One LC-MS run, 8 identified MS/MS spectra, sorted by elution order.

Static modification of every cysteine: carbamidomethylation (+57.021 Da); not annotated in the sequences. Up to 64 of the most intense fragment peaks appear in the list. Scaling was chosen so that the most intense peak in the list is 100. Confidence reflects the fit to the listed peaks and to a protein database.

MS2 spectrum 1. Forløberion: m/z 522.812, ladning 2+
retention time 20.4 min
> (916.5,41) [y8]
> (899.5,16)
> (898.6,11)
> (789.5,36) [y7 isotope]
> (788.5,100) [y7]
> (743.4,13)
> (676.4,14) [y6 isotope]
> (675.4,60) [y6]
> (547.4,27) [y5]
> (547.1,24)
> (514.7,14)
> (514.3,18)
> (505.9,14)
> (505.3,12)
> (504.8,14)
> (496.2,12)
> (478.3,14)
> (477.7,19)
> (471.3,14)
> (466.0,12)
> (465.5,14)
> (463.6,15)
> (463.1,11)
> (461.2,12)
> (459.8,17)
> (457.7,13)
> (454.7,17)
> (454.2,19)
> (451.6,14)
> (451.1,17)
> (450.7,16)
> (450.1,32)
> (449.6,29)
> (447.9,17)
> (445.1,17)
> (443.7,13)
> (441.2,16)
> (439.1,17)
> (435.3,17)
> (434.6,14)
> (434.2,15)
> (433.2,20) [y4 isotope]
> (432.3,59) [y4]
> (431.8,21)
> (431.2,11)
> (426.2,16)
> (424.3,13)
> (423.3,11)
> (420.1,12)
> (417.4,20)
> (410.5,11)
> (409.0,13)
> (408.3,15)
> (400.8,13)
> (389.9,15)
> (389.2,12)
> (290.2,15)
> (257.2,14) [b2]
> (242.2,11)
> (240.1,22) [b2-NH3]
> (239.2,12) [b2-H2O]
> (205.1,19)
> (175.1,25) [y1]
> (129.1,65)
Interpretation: KQIKDAVSR
P(correct): 95%
Elemental formula: C44H81N15O14

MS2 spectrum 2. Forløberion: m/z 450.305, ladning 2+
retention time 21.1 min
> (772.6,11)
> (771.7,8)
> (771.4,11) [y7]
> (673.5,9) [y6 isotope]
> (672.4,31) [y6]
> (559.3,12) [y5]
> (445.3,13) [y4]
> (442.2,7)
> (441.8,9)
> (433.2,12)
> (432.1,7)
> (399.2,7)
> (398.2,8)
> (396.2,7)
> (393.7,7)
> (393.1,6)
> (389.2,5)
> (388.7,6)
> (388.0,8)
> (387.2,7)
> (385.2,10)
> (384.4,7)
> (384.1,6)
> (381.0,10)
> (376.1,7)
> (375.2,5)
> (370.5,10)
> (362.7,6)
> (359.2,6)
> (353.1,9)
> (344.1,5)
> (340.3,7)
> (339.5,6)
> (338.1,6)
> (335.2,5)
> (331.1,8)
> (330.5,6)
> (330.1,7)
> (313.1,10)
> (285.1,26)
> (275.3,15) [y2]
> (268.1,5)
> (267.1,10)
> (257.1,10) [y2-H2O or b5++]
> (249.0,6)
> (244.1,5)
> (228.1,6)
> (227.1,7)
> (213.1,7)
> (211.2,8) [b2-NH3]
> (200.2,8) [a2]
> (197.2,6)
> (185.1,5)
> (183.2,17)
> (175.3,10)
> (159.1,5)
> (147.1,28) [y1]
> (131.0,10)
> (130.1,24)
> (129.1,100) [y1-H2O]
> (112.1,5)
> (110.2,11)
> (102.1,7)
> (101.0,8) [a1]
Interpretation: KVLNGLKK
P(correct): 99%
Elemental formula: C41H78N12O10

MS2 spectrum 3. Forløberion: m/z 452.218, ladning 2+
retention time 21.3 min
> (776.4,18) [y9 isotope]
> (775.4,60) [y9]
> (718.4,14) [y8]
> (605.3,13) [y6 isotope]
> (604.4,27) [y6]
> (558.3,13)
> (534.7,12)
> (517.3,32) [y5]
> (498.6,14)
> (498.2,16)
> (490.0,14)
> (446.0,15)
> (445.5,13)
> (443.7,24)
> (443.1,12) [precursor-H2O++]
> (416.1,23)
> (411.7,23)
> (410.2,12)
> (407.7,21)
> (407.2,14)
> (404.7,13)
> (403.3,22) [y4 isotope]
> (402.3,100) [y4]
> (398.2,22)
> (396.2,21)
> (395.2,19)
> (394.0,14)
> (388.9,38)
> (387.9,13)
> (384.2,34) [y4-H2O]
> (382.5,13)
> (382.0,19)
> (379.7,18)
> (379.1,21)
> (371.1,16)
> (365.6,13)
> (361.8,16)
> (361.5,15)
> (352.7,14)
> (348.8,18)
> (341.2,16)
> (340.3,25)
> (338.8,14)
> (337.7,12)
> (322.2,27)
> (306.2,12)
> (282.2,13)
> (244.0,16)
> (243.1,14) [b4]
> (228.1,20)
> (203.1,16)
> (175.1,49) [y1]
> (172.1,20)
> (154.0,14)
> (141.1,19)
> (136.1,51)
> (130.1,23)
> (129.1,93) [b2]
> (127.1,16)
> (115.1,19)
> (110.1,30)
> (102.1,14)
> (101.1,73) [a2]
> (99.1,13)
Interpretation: GAGGGSDGGLR
P(correct): 95%
Elemental formula: C34H58N14O15

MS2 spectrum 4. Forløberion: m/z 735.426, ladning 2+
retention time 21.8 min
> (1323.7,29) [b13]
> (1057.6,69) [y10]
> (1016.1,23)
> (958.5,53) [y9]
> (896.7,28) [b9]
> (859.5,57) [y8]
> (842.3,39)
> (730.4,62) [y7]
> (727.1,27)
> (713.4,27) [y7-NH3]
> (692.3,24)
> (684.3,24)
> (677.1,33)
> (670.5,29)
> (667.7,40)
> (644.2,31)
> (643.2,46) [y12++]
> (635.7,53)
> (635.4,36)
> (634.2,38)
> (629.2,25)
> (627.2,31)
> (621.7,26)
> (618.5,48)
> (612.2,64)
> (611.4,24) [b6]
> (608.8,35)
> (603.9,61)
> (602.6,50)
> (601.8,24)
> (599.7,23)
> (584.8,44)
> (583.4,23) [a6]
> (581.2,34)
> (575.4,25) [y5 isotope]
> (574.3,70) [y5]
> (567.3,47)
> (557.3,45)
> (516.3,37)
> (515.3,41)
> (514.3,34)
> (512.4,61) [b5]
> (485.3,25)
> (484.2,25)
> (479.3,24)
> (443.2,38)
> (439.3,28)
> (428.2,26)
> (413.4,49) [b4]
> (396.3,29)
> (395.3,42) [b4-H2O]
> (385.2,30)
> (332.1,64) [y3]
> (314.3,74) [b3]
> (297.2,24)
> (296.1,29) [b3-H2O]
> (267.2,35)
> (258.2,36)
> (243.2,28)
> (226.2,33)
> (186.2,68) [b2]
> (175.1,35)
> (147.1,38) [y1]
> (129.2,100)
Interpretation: KGKVVVEGVNQGQK
P(correct): 99%
Elemental formula: C63H112N20O20

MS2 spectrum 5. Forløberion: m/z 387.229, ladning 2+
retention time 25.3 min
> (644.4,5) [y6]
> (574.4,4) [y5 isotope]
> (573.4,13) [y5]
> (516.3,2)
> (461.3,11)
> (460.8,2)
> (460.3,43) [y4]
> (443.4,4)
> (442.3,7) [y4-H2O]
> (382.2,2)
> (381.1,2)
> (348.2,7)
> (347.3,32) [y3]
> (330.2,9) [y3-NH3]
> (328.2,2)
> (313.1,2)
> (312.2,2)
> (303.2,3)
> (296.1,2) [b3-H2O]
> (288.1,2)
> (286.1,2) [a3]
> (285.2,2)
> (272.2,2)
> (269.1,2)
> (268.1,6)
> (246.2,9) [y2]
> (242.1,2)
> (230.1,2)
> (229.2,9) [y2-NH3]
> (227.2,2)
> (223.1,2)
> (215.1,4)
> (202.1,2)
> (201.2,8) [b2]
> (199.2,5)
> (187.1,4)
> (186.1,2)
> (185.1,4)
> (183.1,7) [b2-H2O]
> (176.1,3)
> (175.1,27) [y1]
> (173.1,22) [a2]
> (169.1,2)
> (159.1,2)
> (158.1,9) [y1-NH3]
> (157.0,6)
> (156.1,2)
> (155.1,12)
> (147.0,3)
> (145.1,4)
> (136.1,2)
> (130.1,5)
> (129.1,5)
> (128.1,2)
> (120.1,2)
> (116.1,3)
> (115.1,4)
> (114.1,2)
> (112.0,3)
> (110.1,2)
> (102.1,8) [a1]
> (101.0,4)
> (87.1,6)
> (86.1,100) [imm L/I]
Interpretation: EAILTAR
P(correct): 98%
Elemental formula: C33H60N10O11

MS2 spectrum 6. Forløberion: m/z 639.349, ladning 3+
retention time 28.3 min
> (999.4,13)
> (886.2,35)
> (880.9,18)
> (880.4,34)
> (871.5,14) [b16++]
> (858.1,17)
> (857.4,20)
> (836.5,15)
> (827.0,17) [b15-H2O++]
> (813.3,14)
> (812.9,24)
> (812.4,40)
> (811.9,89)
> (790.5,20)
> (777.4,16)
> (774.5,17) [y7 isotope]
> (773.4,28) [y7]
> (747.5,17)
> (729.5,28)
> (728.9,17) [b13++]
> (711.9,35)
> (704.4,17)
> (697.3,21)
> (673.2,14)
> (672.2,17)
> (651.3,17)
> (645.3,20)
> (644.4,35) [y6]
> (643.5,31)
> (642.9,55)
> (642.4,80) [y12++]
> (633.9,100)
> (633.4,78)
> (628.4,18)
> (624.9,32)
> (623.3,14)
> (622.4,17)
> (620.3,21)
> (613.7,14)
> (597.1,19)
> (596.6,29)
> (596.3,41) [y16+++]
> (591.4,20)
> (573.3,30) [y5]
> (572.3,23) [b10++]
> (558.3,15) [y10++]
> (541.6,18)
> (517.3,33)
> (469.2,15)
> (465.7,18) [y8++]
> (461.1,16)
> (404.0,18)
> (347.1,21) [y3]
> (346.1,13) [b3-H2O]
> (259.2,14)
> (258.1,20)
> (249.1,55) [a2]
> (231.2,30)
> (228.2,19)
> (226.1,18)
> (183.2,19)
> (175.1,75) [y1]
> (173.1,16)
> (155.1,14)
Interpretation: EFSLRPAGEREAILTAR
P(correct): 99%
Elemental formula: C83H138N26O26

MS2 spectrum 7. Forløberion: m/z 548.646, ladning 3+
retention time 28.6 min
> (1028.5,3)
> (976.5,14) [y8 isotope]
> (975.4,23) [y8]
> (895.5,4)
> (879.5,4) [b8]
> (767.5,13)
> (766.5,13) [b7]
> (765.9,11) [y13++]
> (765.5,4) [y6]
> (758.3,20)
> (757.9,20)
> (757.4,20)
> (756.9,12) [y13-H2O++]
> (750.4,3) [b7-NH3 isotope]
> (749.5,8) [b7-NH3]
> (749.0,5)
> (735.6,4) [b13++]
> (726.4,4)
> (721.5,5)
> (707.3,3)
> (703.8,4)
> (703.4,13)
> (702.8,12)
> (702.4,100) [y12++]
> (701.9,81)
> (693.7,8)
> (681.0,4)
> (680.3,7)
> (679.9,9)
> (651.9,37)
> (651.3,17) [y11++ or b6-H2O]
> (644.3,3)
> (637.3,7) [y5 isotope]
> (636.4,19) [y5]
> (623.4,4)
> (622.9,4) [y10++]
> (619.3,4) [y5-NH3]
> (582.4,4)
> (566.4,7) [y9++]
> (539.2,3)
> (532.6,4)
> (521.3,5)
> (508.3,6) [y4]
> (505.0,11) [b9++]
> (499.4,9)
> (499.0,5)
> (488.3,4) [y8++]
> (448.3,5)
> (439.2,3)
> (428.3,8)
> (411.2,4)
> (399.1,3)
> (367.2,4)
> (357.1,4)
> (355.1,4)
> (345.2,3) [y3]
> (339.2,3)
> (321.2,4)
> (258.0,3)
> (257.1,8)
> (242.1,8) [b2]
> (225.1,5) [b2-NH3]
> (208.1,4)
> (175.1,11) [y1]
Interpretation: LQTGLRPIEQYAVR
P(correct): 99%
Elemental formula: C73H122N22O21

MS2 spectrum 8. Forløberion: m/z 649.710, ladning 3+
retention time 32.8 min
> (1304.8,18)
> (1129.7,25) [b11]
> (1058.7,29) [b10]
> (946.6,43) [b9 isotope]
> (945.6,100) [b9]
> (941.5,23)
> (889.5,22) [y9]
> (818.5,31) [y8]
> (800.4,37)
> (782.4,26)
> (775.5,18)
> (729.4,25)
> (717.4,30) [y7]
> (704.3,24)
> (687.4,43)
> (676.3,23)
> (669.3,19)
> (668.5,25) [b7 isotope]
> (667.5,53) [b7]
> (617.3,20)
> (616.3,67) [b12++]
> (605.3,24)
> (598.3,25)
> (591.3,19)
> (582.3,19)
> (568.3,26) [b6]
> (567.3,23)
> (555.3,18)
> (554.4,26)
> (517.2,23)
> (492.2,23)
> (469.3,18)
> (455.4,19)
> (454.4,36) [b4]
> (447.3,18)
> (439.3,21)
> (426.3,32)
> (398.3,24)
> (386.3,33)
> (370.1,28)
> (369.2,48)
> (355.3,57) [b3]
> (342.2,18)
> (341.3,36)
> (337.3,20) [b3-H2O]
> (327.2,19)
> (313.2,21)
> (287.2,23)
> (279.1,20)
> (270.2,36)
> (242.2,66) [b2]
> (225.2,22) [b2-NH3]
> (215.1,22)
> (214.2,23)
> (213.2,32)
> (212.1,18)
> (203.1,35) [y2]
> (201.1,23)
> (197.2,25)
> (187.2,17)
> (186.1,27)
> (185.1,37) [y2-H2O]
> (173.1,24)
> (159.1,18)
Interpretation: LKIVGGVYDLATGKVTEIA
P(correct): 99%
Elemental formula: C89H151N21O27

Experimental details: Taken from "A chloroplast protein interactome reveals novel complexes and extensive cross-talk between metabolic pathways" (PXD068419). The sample material stems from Chlamydomonas reinhardtii. Conditions of this sample: material: cells; genotype: expressing Venus-3xFLAG-tagged chloroplast protein; treatment: anti-FLAG affinity purification; medium: TP medium, air bubbling, 150 umol photons m-2 s-1 light; extract: FLAG pull-down eluate, in-gel tryptic digest. Proteolysis: trypsin. MS used: Orbitrap Fusion Lumos. MS2 resolution: low (0.5 m/z tolerance).